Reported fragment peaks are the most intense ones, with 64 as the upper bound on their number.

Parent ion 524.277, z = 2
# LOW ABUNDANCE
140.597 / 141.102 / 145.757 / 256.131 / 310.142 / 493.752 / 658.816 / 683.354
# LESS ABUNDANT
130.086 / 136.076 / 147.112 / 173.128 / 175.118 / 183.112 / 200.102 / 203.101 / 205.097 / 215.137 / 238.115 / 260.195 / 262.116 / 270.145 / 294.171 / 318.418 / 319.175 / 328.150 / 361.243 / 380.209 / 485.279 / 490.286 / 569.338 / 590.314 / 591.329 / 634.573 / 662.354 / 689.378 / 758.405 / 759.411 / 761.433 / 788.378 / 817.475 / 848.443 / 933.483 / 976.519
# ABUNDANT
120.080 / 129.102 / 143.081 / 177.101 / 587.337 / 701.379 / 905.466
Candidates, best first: {"AAGFNPETLK": 0.99}
Elemental formula: C47H74N12O15
Monoisotopic mass: 1046.5397 Da
Explained intensity: 70%
Cleavages seen: 8 of 9
Measured neutral mass: 1046.539 Da
Order taken from the database: none
Peak assignments: 120.080 is imm F | 129.102 is y1-H2O+ | 130.086 is y1-NH3+ | 143.081 is b2+ | 147.112 is y1+ | 177.101 is internal GF-CO | 200.102 is b3+ | 205.097 is internal GF | 215.137 is internal TL | 260.195 is y2+ | 262.116 is internal FN | 294.171 is y5++ | 328.150 is internal PET | 361.243 is y3+ | 490.286 is y4+ | 587.337 is y5+ | 701.379 is y6+ | 848.443 is y7+ | 905.466 is y8+

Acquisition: Source organism: Caenorhabditis elegans. Sample conditions: material: embryos; treatment: heat stress (26 °C); extract: GFP-Trap immunoprecipitation. The protease here was trypsin. Instrument: Orbitrap Exploris 480 (fragmentation by HCD).